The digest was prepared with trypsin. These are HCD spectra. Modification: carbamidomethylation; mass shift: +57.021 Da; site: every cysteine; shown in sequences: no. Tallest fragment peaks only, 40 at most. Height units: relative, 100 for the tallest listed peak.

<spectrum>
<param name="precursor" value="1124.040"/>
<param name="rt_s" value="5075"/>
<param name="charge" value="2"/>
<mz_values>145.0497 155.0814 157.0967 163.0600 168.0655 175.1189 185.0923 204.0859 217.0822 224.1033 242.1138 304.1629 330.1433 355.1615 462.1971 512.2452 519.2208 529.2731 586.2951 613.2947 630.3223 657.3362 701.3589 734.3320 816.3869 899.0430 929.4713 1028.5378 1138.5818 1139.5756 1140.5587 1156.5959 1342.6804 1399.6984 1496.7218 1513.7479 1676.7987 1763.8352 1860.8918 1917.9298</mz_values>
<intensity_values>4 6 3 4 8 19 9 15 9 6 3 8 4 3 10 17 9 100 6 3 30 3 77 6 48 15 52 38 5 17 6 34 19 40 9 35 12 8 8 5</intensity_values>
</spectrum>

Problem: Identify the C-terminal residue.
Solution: Arginine, R.

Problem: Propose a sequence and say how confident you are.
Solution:
#1 TDLGPSYNGWQVLDATPQER 99%

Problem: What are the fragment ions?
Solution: 155.0814 [int GP]; 157.0967 [int PS-28]; 175.1189 [y1]; 185.0923 [int PS]; 217.0822 [b2]; 224.1033 [int GPS-18]; 242.1138 [int GPS]; 304.1629 [y2]; 355.1615 [int PQE]; 462.1971 [int PSYN]; 512.2452 [y4-17]; 519.2208 [int PSYNG]; 529.2731 [y4]; 613.2947 [y5-17]; 630.3223 [y5]; 701.3589 [y6]; 734.3320 [b7]; 816.3869 [y7]; 929.4713 [y8]; 1028.5378 [y9]; 1138.5818 [y10-18]; 1139.5756 [y10-17]; 1156.5959 [y10]; 1342.6804 [y11]; 1399.6984 [y12]; 1496.7218 [y13-17]; 1513.7479 [y13]; 1676.7987 [y14]; 1763.8352 [y15]; 1860.8918 [y16]

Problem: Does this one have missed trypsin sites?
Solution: No missed sites.

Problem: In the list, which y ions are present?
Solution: y1, y2, y4, y5, y6, y7, y8, y9, y10, y11, y12, y13, y14, y15 and y16.

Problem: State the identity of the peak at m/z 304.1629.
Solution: That's y2 at m/z 304.1629, in other words the last 2 residues (ER), charge 1+.